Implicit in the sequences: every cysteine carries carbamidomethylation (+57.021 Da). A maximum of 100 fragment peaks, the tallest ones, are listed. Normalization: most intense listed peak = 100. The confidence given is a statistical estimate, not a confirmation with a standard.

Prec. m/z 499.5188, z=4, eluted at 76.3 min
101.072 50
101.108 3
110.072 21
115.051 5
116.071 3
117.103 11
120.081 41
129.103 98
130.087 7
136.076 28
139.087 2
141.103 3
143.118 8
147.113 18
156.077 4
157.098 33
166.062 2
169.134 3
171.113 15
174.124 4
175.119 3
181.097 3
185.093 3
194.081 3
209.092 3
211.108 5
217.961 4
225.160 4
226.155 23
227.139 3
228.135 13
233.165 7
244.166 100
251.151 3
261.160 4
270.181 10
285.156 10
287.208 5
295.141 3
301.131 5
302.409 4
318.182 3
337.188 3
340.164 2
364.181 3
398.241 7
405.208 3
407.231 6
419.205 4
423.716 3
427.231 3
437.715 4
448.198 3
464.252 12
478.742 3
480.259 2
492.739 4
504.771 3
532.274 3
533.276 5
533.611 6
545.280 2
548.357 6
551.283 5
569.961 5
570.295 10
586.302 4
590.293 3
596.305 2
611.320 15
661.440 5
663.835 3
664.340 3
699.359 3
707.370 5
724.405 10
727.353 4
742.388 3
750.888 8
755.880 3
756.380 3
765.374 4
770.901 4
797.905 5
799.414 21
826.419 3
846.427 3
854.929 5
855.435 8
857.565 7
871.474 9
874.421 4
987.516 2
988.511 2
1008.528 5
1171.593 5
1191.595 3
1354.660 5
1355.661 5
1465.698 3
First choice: LGVQPSK[+114.0429]YHFLFGYPK
Certainty: 99%
Other contenders: none
Modified residues: a diglycine remnant of ubiquitin on K7 | Calculated mass: 1994.0414 Da | Matched intensity: 75% | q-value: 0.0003
Explained peaks: imm. Q at 101.072; imm. K at 101.108; imm. H at 110.072; imm. F at 120.081; y1-H2O at 129.103; y1-NH3 at 130.087; imm. Y at 136.076; a2 at 143.118; y1 at 147.113; internal GV at 157.098; b2 at 171.113; internal PS at 185.093; y2-H2O at 226.155; y2-NH3 at 227.139; internal VQ at 228.135; internal FL-CO at 233.165; y2 at 244.166; internal FL at 261.160; b3 at 270.181; internal GVQ at 285.156; internal YH at 301.131; internal LFG at 318.182; b4 at 398.241; y3 at 407.231; internal PSK[+114.0429] at 427.231; internal YHF at 448.198; y4 at 464.252; y8^2 at 504.771; y12^3 at 533.276; y12^3 isotope at 533.611; y9^2 at 586.302; internal PSK[+114.0429]Y at 590.293; y5 at 611.320; y10^2 at 707.370; y6 at 724.405; internal PSK[+114.0429]YH at 727.353; y11^2 at 750.888; y12^2 at 799.414; y13-NH3^2 at 854.929; y13-NH3^2 isotope at 855.435; y7 at 871.474; internal PSK[+114.0429]YHF at 874.421; y8 at 1008.528; y9 at 1171.593

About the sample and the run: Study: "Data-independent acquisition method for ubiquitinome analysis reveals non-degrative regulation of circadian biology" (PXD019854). The sample comes from Homo sapiens. Sample conditions: strain: U2OS; material: cells; treatment: MG132 (proteasome inhibitor); dose: 10 µM; time: 4 h; medium: DMEM with 10% fetal bovine serum; extract: diGly (K-ε-GG) antibody enrichment; fraction: pool P2. Protein digestion was performed with trypsin. Mass spectrometer Q Exactive, fragmentation HCD.